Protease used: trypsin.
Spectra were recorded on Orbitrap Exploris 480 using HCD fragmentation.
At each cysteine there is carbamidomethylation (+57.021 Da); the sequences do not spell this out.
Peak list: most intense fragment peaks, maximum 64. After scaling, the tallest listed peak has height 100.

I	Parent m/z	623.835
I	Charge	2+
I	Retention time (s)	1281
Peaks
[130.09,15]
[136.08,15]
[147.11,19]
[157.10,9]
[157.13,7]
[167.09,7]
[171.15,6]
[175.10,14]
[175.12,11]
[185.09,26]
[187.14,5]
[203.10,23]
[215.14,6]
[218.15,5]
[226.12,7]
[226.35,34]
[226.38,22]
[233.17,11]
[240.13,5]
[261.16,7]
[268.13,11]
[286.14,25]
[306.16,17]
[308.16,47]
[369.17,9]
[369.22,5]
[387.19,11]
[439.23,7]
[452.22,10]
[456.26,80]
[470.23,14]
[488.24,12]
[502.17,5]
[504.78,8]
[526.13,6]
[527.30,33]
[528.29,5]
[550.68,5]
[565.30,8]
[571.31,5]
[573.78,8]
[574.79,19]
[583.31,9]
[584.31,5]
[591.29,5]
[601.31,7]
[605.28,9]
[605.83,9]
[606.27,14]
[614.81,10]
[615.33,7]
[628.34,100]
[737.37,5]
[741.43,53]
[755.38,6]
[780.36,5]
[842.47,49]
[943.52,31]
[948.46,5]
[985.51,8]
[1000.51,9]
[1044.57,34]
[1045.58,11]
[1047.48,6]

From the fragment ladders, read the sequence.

Precursor (2+) at m/z 623.835: neutral mass 1245.655 Da.

y-ion ladder, read starting at the C-terminus, from H2O plus a proton (19.018):
y1 175.12: +156.10 = R
y ion 456.26: +281.14 = a gap, not read here
y ion 527.30: +71.04 = A
y ion 628.34: +101.04 = T
y ion 741.43: +113.09 = L/I
y ion 842.47: +101.04 = T
y ion 943.52: +101.05 = T
y ion 1044.57: +101.05 = T
Delta (MH+ - last y): 202.09 = maybe A + M, or T + T; order not shown

Reading, N- to C-terminus: {202.09}TTTLTA{281.14}R (unresolved stretches are given as masses). Any L could be I.

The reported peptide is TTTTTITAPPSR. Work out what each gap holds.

202.09 = TT (calculated 202.095)
281.14 = PPS (calculated 281.138)
Total: 1245.656 Da calculated, 1245.655 Da from the precursor.

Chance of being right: 99%
Fragment assignments:
y1: 175.12
b2-H2O: 185.09
internal TI-CO: 187.14
b2: 203.10
internal TI: 215.14
b3-H2O: 286.14
y6-NH3²⁺: 306.16
b4-H2O: 387.19
y4-NH3: 439.23
y4: 456.26
b5-H2O: 488.24
y5: 527.30
parent-NH3²⁺: 615.33
y6: 628.34
y7: 741.43
y8: 842.47
y9: 943.52
y10: 1044.57